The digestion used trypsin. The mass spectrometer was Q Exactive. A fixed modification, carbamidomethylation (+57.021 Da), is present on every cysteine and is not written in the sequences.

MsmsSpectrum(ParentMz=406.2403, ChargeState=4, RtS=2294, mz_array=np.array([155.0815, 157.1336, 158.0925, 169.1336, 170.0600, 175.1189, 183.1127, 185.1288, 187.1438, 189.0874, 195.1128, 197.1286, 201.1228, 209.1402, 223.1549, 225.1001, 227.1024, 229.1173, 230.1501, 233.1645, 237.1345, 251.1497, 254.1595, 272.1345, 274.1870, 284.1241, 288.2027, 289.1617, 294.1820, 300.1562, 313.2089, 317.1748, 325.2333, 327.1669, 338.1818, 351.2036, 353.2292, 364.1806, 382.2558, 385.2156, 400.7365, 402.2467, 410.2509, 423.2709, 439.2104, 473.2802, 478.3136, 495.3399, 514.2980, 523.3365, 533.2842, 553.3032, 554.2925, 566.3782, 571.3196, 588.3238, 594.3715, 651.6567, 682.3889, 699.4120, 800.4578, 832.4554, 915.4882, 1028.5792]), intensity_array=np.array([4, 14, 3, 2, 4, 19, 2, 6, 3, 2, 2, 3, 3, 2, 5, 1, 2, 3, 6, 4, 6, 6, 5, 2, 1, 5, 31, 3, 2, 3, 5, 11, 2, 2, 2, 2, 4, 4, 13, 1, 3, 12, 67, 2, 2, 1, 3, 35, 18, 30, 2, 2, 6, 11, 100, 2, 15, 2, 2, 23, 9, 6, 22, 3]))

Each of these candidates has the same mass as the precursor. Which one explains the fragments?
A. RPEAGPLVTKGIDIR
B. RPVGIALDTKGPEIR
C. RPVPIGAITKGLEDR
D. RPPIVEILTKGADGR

Choice B, RPVGIALDTKGPEIR. Matched ions (b and y): 3 for A, 14 for B, 3 for C and 3 for D.

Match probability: 99%
Explained peaks: [(571.3196, "y_5"), (410.2509, "b_4"), (495.3399, "a_5"), (288.2027, "y_2"), (523.3365, "b_5"), (699.4120, "y_6"), (915.4882, "y_8"), (175.1189, "y_1"), (514.2980, "y_4"), (594.3715, "b_6"), (157.1336, "int. IA-CO"), (382.2558, "a_4"), (566.3782, "a_6"), (800.4578, "y_7"), (554.2925, "y_5-NH3"), (185.1288, "int. IA"), (237.1345, "b_2-NH3"), (230.1501, "int. TK"), (254.1595, "b_2"), (284.1241, "int. GPE"), (353.2292, "b_3"), (155.0815, "int. GP"), (1028.5792, "y_9"), (400.7365, "y_7++"), (158.0925, "y_1-NH3"), (300.1562, "int. ALD"), (229.1173, "int. LD"), (201.1228, "int. LD-CO"), (197.1286, "int. PV"), (682.3889, "y_6-NH3"), (553.3032, "y_5-H2O"), (227.1024, "int. PE"), (325.2333, "a_3"), (169.1336, "int. PV-CO")]